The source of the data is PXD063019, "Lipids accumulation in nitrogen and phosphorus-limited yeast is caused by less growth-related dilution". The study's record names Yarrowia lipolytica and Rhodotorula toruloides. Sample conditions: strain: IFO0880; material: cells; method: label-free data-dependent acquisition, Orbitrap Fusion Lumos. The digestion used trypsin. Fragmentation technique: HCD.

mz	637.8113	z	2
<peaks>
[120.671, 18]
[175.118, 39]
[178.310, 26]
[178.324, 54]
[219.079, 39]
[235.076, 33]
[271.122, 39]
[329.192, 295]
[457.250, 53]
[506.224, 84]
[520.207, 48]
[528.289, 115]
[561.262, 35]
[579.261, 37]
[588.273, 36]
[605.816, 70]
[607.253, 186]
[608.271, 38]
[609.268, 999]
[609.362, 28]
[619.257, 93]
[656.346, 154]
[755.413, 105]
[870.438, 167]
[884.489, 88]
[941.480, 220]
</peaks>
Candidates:
1. VSM[Oxidation]ADVQAQPGR - 99%
Modified residues: oxidation on M3
Calculated monoisotopic mass: 1273.6085 Da
Mass error: -0.3 ppm
Explained intensity: 42%
Cleavages seen: 9 of 11
Order not shown by the fragments: S2-M3, P10-G11
Annotated peaks:
329.19,y3
941.48,y9
870.44,y8
656.35,y6
528.29,y5
755.41,y7
457.25,y4
520.21,b5
175.12,y1
219.08,internal M[Oxidation]A
588.27,y11²⁺
235.08,internal SM[Oxidation]